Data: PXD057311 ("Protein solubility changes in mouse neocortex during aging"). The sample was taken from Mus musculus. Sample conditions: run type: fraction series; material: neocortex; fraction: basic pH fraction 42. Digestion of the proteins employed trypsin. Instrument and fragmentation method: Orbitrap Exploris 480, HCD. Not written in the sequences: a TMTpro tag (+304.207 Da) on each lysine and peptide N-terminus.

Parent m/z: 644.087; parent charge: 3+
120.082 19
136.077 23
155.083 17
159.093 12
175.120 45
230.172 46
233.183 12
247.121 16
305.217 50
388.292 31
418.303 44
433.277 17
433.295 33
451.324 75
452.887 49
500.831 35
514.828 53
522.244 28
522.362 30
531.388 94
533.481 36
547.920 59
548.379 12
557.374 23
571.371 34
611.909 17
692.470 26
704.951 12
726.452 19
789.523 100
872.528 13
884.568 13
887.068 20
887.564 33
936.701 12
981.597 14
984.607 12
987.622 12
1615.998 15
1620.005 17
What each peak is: Y immonium = 136.077; whole tag = 305.217; b1 = 433.277; b2++ = 433.295; y1 = 451.324; b3++ = 514.828; y2 = 522.362; b4++ = 571.371; y4 = 692.470; b7++ = 704.951; y5 = 789.523
Likeliest peptide: QKYLPGLAK, probability 99%
Mods: only the fixed ones
Elemental formula: C72[13C]21H155N15[15N]6O21
Calculated mass: 1929.2233 Da
Bonds covered: 7 of 8
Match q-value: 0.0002
Protein match: Glutaryl-CoA dehydrogenase, mitochondrial (Gcdh, Q60759)
Measured neutral mass: 1929.239 Da